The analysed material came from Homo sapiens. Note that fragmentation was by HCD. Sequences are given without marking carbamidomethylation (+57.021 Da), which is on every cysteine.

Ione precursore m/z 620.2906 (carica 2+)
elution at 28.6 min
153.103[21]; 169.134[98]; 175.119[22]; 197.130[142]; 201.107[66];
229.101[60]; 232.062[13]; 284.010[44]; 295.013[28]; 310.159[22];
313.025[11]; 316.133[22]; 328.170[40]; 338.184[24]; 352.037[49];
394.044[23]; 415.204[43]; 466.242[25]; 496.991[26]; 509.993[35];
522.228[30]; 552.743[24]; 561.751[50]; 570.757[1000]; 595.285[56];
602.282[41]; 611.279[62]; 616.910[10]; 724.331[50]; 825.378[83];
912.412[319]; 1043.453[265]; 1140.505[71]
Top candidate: VPMSTEEQYR, 99%
PTMs: none | Precursor mass error: +5.2 ppm | Explained intensity: 89% | Bonds covered: 9 of 9 | From protein: EF-hand domain-containing protein 1 (EFHC1, Q5JVL4) | Taxon: Homo sapiens | Measured neutral mass: 1238.567 Da | Order taken from the database: none
Ions assigned:
a2+: 169.13
y1+: 175.12
b2+: 197.13
int(PM-CO): 201.11
int(PM): 229.10
b3-H2O+: 310.16
int(PMS): 316.13
b3+: 328.17
y2+: 338.18
b4+: 415.20
y3+: 466.24
y8++: 522.23
y9-H2O++: 561.75
y9++: 570.76
y4+: 595.29
parent-H2O++: 611.28
y5+: 724.33
y6+: 825.38
y7+: 912.41
y8+: 1043.45
y9+: 1140.51